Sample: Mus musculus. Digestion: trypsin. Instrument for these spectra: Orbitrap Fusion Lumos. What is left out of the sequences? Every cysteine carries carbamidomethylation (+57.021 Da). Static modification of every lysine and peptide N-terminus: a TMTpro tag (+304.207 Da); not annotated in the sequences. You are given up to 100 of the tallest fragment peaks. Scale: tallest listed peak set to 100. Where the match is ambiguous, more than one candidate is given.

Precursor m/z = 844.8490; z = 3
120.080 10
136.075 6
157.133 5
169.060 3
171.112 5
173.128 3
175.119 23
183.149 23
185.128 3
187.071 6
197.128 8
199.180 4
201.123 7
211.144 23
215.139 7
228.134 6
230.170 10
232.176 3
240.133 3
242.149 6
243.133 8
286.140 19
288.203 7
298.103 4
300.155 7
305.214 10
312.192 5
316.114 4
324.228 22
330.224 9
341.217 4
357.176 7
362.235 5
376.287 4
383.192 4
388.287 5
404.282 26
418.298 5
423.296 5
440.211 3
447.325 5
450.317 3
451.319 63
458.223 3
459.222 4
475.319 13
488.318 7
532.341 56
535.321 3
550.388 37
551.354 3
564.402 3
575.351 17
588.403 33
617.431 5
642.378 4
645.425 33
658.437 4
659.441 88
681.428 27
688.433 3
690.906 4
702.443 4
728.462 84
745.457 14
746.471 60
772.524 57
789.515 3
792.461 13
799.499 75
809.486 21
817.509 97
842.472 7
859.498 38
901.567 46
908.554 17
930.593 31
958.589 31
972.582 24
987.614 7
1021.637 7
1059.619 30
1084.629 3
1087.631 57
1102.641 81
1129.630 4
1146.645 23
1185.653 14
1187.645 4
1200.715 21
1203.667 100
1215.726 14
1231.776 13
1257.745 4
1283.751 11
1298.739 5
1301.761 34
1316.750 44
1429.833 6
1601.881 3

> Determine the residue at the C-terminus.
Lysine, K.

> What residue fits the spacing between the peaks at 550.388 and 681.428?
Gap 131.040: methionine (M), residue mass 131.040.

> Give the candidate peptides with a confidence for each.
GLLALEGELTPILVQMVK
Estimated confidence: confident

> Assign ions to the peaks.
451.32: y1 | 550.39: y2 | 681.43: y3 | 341.22: y3^2+ | 809.49: y4 | 908.55: y5 | 1021.64: y6 | 1231.78: y8 | 362.24: b1 | 475.32: b2 | 588.40: b3 | 659.44: b4 | 772.52: b5 | 901.57: b6 | 958.59: b7 | 1087.63: b8 | 1200.72: b9 | 1301.76: b10 | 792.46: y4-17 | 1283.75: b10-18 | 447.33: a2 | 298.10: internal EGE-18 | 300.16: internal LEG | 312.19: internal LTP | 316.11: internal EGE | 324.23: internal PIL | 423.30: internal PILV | 551.35: internal PILVQ | 305.21: tag ion
Probably co-isolated: VQITAIGDILGSSINGLSSLIR, charge 3, m/z 844.50; its peaks: 175.12: y1 | 288.20: y2 | 488.32: y4 | 532.34: b2 | 575.35: y5 | 645.43: b3 | 688.43: y6 | 745.46: y7 | 746.47: b4 | 817.51: b5 | 859.50: y8 | 930.59: b6 | 972.58: y9 | 987.61: b7 | 1059.62: y10 | 1102.64: b8 | 1146.65: y11 | 1203.67: y12 | 1215.73: b9 | 1316.75: y13 | 1429.83: y14 | 1601.88: y16